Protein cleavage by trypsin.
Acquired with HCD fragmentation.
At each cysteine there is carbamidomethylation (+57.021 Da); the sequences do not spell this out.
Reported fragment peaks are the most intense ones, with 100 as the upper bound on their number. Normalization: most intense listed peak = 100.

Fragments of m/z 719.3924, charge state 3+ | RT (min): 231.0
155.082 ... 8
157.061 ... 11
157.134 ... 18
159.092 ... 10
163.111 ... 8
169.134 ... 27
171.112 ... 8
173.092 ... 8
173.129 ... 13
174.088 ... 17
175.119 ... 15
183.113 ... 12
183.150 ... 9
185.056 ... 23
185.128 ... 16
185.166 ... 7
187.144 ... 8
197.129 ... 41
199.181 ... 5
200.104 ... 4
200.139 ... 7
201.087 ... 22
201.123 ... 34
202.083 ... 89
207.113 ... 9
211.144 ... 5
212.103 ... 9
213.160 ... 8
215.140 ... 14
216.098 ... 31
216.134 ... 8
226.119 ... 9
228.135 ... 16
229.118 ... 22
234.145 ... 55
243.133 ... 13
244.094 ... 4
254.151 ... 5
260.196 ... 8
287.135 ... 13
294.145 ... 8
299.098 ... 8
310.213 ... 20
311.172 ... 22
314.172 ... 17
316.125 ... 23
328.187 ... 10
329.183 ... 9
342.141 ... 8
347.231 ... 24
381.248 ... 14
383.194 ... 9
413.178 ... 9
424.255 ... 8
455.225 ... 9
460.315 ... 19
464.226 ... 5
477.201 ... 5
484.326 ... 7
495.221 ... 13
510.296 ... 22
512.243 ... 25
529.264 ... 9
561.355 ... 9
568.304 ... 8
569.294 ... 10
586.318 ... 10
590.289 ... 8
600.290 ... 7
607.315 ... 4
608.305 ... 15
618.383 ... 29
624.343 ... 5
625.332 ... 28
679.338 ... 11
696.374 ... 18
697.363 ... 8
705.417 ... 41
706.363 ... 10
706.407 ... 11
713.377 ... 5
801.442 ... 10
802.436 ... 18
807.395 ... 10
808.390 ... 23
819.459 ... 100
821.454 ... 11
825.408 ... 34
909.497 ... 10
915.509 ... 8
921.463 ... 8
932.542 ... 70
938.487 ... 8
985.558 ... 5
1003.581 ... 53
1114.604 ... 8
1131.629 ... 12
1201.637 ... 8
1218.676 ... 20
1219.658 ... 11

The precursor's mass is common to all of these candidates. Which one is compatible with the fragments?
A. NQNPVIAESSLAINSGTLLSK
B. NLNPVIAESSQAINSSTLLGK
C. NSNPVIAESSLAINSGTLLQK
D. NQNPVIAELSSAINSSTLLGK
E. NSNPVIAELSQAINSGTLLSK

Result: E, NSNPVIAELSQAINSGTLLSK. b and y ions matched: 10 for A, 9 for B, 7 for C, 6 for D and 19 for E.

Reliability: 99%
Annotated peaks:
819.46	y8
202.08	b2
932.54	y9
234.15	y2
1003.58	y10
705.42	y7
197.13	int. PV
825.41	b8
201.12	int. LS
216.10	int. SQ
618.38	y6
625.33	b6
169.13	int. PV-28
512.24	b5
347.23	y3
808.39	b8-17
316.13	b3
185.06	b2-17
311.17	int. NPV
201.09	int. AE
510.30	int. PVIAE
310.21	int. PVI
1218.68	y12
460.32	y4
157.13	int. IA-28
802.44	y8-17
696.37	b7
314.17	int. IAE
174.09	a2
185.13	int. IA
228.14	int. IN
608.31	b6-17
381.25	int. PVIA
215.14	int. TL
243.13	int. EL
495.22	b5-17
173.13	int. LS-28
287.14	int. SQA
1131.63	y11
183.11	int. LS-18
679.34	b7-17
807.40	b8-18
801.44	y8-18
561.36	y5
212.10	int. NP
329.18	int. LSQ
413.18	b4
1114.60	y11-17
938.49	b9
424.26	int. NPVI
299.10	b3-17
1201.64	y12-17
213.16	int. VI
216.13	y2-18
915.51	y9-17
173.09	int. AE-28
921.46	b9-17
187.14	int. TL-28
200.14	int. IN-28
185.17	int. VI-28
985.56	y10-18
607.32	b6-18
200.10	int. QA